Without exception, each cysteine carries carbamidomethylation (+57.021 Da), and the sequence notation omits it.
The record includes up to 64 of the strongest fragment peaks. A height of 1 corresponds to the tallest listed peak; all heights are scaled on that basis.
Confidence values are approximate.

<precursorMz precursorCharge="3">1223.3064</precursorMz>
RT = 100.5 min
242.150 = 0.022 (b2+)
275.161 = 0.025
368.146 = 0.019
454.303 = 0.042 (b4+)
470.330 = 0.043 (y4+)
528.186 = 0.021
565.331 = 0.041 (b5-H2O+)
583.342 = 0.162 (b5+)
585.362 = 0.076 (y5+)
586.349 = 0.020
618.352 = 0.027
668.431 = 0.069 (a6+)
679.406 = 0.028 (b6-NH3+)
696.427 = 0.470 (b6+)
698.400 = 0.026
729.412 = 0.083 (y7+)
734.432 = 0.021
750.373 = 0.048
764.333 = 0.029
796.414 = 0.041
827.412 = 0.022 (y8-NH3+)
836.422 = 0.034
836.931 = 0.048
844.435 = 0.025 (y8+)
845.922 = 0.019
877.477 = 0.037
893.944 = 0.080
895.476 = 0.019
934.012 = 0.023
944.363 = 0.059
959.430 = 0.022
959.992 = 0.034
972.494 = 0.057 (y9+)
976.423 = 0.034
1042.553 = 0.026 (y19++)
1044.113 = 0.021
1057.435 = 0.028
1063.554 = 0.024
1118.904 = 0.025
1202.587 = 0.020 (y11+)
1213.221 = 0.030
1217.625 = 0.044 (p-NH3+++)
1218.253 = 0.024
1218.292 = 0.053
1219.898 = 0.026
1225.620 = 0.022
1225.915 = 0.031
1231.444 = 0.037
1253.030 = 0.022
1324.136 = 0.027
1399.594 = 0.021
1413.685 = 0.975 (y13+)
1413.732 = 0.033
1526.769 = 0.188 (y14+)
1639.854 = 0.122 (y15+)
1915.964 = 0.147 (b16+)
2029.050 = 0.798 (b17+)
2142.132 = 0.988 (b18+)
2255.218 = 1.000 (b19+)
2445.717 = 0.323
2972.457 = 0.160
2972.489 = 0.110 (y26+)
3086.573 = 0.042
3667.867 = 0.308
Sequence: LQVLEIPYEQEELSMLILLPNETQDGSDPLLK (confidence 0.70); or LQVLELPYEQEELSMLILLPNETQDGSDPLLK (confidence 0.15)
Mass alone cannot separate the I and L versions.

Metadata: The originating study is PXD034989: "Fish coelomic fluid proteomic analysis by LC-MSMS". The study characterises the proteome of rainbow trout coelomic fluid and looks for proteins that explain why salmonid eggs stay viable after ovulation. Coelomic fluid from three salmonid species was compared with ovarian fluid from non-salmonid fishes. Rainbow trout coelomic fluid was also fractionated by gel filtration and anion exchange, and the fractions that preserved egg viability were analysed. Peptides were generated by digestion with trypsin. Measurements were performed with timsTOF Pro as the instrument.